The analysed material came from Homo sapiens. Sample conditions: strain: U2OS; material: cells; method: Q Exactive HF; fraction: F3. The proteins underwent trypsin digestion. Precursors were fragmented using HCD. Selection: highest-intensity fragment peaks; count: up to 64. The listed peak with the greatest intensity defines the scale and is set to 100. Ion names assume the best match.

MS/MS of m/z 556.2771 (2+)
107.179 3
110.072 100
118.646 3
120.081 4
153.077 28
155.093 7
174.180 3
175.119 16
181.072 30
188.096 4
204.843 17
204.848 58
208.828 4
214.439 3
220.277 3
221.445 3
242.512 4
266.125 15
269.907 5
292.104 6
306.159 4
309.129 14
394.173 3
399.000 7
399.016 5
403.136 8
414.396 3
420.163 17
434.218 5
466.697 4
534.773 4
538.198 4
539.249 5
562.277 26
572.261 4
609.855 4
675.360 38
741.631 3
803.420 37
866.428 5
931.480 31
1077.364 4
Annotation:
y1 +R	175.119
y2 +M	306.159
y3 +Q	434.218
y4 +Q	562.277
y5 +L	675.360
y6 +Q	803.420
y7 +Q	931.480
b1 +[+43.0058]-H	181.072
b2 +Q	309.129
b2-NH3	292.104
b3-NH3	420.163
a1	153.077
imm H	110.072
Suggested sequence: [+43.0058]-HQQLQQMR [0.99]
Modifications: carbamylation on the N-terminus
Formula: C44H74N18O14S
Calculated mass: 1110.5353 Da
Precursor mass error: +3.9 ppm
Intensity explained: 64%
Cleavages seen: 7 of 7
Source protein: E3 ubiquitin-protein ligase TRIM33 (TRIM33, Q9UPN9)
Taxon: Homo sapiens